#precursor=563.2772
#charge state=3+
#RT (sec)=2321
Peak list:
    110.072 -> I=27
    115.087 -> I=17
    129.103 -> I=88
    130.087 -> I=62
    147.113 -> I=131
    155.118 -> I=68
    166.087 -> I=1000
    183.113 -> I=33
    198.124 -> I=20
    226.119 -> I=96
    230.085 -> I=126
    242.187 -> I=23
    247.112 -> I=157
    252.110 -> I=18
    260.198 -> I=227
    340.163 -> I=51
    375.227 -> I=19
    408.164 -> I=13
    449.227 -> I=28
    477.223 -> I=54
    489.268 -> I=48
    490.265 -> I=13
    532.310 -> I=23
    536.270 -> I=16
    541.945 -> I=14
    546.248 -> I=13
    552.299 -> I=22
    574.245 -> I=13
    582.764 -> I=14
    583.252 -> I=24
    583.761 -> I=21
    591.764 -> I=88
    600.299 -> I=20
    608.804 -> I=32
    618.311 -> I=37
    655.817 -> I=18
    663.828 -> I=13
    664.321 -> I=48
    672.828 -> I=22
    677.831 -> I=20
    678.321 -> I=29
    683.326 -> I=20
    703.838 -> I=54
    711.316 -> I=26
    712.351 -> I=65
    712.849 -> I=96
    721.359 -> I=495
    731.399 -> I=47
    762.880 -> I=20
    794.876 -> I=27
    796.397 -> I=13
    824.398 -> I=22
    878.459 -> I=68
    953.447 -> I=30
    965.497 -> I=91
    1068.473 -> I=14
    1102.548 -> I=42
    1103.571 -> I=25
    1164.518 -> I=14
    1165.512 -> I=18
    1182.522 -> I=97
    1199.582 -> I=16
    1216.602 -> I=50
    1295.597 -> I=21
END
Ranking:
1. VM[Oxidation]PQNHSFLENDLK: secure, 99%
Modified residues: oxidation on M2 | Elemental formula: C73H114N20O24S | Theoretical neutral mass: 1686.8036 Da | Mass error: +3.7 ppm | Matched intensity: 59% | Bonds covered: 13 of 13 | From protein: ATPase PAAT (PAAT, Q9H8K7) | Residues: 296-309 | Species: Homo sapiens | Measured neutral mass: 1686.810 Da | Order not fixed by the main ion series: none
Ion assignments: 110.072 imm(H) | 129.103 y1-18 | 130.087 y1-17 | 147.113 y1 | 183.113 b2-64 | 198.124 int. PQ-28 | 226.119 int. PQ | 242.187 y2-18 | 247.112 b2 | 252.110 int. NH | 260.198 y2 | 340.163 int. PQN | 375.227 y3 | 477.223 int. PQNH | 489.268 y4 | 541.945 parent-64^3 | 591.764 b10-17^2 | 600.299 y5-18 | 608.804 y10^2 | 618.311 y5 | 663.828 y11-18^2 | 664.321 y11-17^2 | 672.828 y11^2 | 712.351 y12-18^2 | 712.849 y12-17^2 | 721.359 y12^2 | 731.399 y6 | 762.880 y13-64^2 | 794.876 y13^2 | 878.459 y7 | 965.497 y8 | 1102.548 y9 | 1182.522 b10-17 | 1199.582 y10-17 | 1216.602 y10 | 1295.597 b11-18

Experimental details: Sample organism: Homo sapiens. Protein digestion was performed with trypsin. The peptide ions were fragmented by HCD.